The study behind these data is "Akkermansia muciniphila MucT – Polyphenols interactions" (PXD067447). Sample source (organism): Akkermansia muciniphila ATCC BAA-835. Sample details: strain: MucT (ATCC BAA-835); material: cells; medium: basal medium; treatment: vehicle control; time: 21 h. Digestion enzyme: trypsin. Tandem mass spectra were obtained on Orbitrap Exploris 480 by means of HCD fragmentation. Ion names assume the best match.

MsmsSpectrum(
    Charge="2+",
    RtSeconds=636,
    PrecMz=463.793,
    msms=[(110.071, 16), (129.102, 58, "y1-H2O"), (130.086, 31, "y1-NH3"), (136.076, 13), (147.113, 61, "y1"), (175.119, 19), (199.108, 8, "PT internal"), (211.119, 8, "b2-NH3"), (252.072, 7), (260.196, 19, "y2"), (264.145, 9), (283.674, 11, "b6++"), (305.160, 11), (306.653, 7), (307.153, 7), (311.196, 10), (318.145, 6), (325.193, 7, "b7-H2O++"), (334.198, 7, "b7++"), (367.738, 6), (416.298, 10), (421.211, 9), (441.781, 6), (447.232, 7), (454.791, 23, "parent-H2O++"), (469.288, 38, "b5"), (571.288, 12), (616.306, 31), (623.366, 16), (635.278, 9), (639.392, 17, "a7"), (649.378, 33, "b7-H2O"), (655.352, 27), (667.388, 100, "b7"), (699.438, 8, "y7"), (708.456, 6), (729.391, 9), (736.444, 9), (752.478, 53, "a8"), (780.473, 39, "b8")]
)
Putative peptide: ARVAAPTIK
Match confidence: 99%
Modifications: none
Backbone bonds with an ion: 5 of 8
Protein: Tetratricopeptide repeat protein (Amuc_0543, B2UP11)
Order not shown by the fragments: A1-R2, V3-A5